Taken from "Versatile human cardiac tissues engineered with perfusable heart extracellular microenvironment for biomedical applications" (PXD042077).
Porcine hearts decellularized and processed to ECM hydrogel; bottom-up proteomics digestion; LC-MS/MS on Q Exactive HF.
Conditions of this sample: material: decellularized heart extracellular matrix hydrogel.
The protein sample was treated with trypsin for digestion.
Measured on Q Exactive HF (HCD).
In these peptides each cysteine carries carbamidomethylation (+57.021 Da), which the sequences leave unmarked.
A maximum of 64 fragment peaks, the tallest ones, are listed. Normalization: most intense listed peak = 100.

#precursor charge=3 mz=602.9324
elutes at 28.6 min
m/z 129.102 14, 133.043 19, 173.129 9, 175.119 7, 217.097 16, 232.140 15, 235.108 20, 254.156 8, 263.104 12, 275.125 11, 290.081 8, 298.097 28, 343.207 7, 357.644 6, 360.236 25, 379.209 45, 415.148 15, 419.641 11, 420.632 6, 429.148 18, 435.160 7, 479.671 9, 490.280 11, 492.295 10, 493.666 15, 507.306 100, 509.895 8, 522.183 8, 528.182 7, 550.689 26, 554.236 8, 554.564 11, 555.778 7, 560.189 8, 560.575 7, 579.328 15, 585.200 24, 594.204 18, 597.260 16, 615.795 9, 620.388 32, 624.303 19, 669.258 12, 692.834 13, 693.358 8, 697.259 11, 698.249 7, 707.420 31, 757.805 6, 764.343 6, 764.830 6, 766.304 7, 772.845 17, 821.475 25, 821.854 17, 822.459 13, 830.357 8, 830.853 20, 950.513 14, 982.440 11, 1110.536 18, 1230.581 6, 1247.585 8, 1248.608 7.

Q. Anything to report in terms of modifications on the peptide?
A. Nope.

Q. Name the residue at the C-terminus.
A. The residue is lysine (K).

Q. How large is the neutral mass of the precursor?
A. 1805.775 Da, where the mass equals 3 times (m/z − 1.00728).

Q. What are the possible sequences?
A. FDCHHCENSLFGRK - very high

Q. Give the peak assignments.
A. 360.236 y3 +GRK; 507.306 y4 +F; 254.156 y4++; 620.388 y5 +L; 707.420 y6 +S; 821.475 y7 +N; 950.513 y8 +E; 1110.536 y9 +C; 555.778 y9++; 1247.585 y10 +H; 624.303 y10++; 692.834 y11++ +H; 772.845 y12++ +C; 830.357 y13++ +D; 263.104 b2 +FD; 560.189 b4 +CH; 697.259 b5 +H; 429.148 b6++ +C; 493.666 b7++ +E; 550.689 b8++ +N; 594.204 b9++ +S; 830.853 b13++; 129.102 y1-H2O; 343.207 y3-NH3; 490.280 y4-NH3; 1230.581 y10-NH3; 615.795 y10-NH3++; 764.343 y12-NH3++; 821.854 y13-NH3++; 585.200 b9-H2O++; 235.108 a2; 669.258 a5; 597.260 prec-NH3+++; 275.125 internal HH; 290.081 internal CE; 298.097 internal CH; 435.160 internal CHH; 133.043 immonium C(cam)

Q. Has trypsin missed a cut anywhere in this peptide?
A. Yes: after R13 (1 in all).

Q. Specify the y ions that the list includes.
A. y3, y4, y5, y6, y7, y8, y9, y10, y11, y12 and y13.

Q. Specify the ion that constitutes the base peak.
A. What appears at m/z 507.306 is y4, namely the last 4 residues (FGRK), charge 1+.

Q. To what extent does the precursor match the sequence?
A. The calculated m/z comes out at 602.9315, for an error of +1.5 ppm.